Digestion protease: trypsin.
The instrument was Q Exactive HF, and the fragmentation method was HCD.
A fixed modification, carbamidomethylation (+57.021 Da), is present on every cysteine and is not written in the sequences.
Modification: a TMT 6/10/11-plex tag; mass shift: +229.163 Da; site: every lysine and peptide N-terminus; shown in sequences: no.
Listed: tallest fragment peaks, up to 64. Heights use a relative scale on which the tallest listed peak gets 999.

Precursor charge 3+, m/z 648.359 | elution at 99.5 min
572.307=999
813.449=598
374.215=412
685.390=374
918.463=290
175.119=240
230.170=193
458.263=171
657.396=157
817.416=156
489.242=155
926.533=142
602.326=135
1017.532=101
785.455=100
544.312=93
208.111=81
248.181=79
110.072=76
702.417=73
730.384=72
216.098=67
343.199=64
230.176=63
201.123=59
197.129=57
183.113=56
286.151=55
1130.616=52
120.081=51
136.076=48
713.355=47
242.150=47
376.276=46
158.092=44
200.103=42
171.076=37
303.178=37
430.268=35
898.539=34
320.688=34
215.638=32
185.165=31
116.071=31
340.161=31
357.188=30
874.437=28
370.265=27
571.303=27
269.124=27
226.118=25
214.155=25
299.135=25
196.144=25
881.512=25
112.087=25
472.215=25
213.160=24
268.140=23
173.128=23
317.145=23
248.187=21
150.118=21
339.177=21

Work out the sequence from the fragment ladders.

Precursor m/z 648.359, charge 3+, neutral mass 1942.055 Da.

y ladder from the C-terminus, baseline water + proton = 19.018:
y1 175.119: +156.101 = R
y2 303.178: +128.059 = Q
y3 374.215: +71.037 = A
y4 489.242: +115.027 = D
y5 602.326: +113.084 = L/I
y6 730.384: +128.058 = Q
y7 817.416: +87.032 = S
y8 918.463: +101.047 = T
y9 1017.532: +99.069 = V
y10 1130.616: +113.084 = L/I
From the last y ion to the intact peptide (MH+): 812.45 = unidentified residues

The b series goes from the N-terminus, and its starting value is a proton (1.007):
b2 458.263: +457.256 = perhaps D + L/I, or E + V, or M + P, or N + N, after taking off the terminal +229.16 (order unknown)
b3 572.307: +114.044 = N
b4 685.390: +113.083 = L/I
b5 813.449: +128.059 = Q
b6 926.533: +113.084 = L/I

Reading, N- to C-terminus: [457.256]NLQLVTSQLDAQR (unresolved stretches are given as masses). I and L are not distinguished.

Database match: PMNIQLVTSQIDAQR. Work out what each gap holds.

[TMT6plex]-PM weighs 457.256, for the gap of 457.256.
Whole peptide: calculated 1942.051 Da, measured 1942.055.

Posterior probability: 99%
Assigned peaks:
Imm-R-NH3	112.09
y1-NH3	158.09
int VT-CO	173.13
y1	175.12
int VT-H2O	183.11
int LV-CO	185.17
int AQ	200.10
int VT	201.12
int LV	213.16
int IQ-CO	214.16
int SQ	216.10
intact tag	230.17
int IQ	242.15
y2-NH3	286.15
int TSQ-H2O	299.14
y2	303.18
int TSQ	317.15
y3-NH3	357.19
y3	374.22
a2	430.27
b2	458.26
y4-NH3	472.22
y4	489.24
a3	544.31
b3	572.31
y5	602.33
a4	657.40
b4	685.39
y6-NH3	713.36
y6	730.38
a5	785.46
b5	813.45
y7	817.42
a6	898.54
y8	918.46
b6	926.53
y9	1017.53
y10	1130.62